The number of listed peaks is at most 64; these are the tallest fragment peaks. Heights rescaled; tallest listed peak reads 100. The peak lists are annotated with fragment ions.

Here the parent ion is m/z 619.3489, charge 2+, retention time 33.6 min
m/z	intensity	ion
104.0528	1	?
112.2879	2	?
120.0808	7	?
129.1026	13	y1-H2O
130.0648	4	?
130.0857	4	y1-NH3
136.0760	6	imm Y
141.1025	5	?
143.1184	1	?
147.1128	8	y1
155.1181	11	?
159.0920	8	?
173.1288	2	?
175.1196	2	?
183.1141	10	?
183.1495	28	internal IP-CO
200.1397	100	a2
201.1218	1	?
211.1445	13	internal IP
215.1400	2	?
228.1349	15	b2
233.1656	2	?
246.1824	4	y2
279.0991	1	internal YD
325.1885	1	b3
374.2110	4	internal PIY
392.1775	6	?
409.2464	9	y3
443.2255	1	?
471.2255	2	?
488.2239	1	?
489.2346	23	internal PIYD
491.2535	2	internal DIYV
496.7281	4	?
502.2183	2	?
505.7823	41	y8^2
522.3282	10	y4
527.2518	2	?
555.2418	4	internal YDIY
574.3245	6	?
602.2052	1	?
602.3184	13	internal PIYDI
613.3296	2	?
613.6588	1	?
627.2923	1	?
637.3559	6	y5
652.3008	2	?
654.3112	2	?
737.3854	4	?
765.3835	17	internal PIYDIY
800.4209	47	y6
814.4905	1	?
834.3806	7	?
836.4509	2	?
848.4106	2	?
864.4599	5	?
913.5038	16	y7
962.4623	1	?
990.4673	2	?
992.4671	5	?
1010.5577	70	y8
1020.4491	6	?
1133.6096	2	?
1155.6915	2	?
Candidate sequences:
* NIPIYDIYVK 99%
Modified residues: none | Precursor mass error: +6.3 ppm | Bond coverage: 8 of 9 | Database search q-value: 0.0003 | Organism: Methanococcus maripaludis | Order not shown by the fragments: N1-I2

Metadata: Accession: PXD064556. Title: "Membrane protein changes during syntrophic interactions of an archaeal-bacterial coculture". The study covers Nitratidesulfovibrio vulgaris str. Hildenborough and Methanococcus maripaludis S2. Experimental condition: treatment: monoculture; material: whole cells; medium: CCMA medium, anaerobic, 37 °C; time: stationary phase. Proteins were digested with trypsin. MS2 spectra: HCD, acquired on Orbitrap Exploris 480.